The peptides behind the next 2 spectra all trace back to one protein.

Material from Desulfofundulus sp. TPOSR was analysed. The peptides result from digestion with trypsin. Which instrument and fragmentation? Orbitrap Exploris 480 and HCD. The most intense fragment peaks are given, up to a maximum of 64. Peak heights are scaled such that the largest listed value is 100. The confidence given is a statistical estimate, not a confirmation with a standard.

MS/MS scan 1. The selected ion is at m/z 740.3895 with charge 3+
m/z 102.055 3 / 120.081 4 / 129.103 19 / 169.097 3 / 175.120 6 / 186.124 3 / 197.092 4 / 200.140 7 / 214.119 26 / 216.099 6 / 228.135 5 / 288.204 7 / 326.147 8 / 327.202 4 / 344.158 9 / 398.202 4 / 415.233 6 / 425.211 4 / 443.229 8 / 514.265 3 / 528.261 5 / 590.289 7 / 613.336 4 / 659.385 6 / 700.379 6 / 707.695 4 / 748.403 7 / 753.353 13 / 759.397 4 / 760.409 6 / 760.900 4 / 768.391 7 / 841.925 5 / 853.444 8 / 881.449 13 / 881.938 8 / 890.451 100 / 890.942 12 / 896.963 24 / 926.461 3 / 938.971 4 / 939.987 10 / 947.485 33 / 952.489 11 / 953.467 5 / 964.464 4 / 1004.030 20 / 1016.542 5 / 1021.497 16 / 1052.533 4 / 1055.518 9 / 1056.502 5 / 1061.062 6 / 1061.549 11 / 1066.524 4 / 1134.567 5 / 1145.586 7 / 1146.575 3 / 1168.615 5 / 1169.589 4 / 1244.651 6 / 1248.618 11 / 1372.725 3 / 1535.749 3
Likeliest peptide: SRGNVVSPEEIVAKYGADTAR
P(correct): 99%
Assignments: 102.055 = immonium E; 175.120 = y1; 514.265 = b5; 528.261 = b10++; 590.289 = y6; 613.336 = b6; 700.379 = b7; 753.353 = y7; 853.444 = y16++; 881.449 = y8; 926.461 = b9; 952.489 = y9; 1055.518 = b10; 1168.615 = b11
Probable co-eluting peptide: AGSQVPFSSINLGTDTSEAGRK [z=3] - 216.099 = b3; 344.158 = b4; 443.229 = b5; 748.403 = y7; 1021.497 = y10; 1248.618 = y12

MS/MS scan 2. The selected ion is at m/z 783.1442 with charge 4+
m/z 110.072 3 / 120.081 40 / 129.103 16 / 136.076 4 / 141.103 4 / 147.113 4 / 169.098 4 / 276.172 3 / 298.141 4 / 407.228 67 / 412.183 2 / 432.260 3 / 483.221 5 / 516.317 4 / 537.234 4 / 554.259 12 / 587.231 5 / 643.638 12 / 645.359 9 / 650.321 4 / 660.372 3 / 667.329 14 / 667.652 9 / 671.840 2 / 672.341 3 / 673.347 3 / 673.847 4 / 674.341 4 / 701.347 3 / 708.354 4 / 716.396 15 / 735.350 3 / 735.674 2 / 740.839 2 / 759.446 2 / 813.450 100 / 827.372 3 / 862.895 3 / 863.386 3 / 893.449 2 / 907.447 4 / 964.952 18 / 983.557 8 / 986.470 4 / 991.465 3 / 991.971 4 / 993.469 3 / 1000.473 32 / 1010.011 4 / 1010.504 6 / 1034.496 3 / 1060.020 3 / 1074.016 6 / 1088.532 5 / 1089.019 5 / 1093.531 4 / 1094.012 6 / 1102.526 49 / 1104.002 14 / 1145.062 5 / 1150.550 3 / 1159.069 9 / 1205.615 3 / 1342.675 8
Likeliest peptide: FKTMQGYHVLHPMGWDAFGLPAENAAIK
P(correct): 99%
Assignments: 110.072 = immonium H; 120.081 = immonium F; 129.103 = y1-H2O; 136.076 = immonium Y; 141.103 = internal PA-CO; 147.113 = y1; 169.098 = internal PA; 276.172 = b2; 298.141 = internal PAE; 407.228 = y8++; 412.183 = internal PAEN; 483.221 = internal PAENA; 516.317 = y5; 554.259 = internal PAENAA; 587.231 = internal PMGWD; 643.638 = b16+++; 645.359 = y6; 671.840 = b11++; 672.341 = b11++ isotope; 716.396 = y7; 735.350 = b19+++; 813.450 = y8; 907.447 = b15++; 964.952 = b16++; 983.557 = y10; 991.465 = b17-H2O++; 991.971 = b17-NH3++; 993.469 = b8; 1000.473 = b17++; 1010.504 = y19-H2O++; 1074.016 = b18++; 1094.012 = b19-NH3++; 1102.526 = b19++; 1150.550 = b20-NH3++; 1159.069 = b20++; 1205.615 = b10; 1342.675 = b11

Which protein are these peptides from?
Leucine--tRNA ligase (leuS, A0A1M6FH36, Desulfofundulus thermosubterraneus).

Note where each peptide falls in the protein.
FKTMQGYHVLHPMGWDAFGLPAENAAIK (114-141), SRGNVVSPEEIVAKYGADTAR (636-656).

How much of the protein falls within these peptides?
The peptides include 49 of the 876 residues of the protein (6%).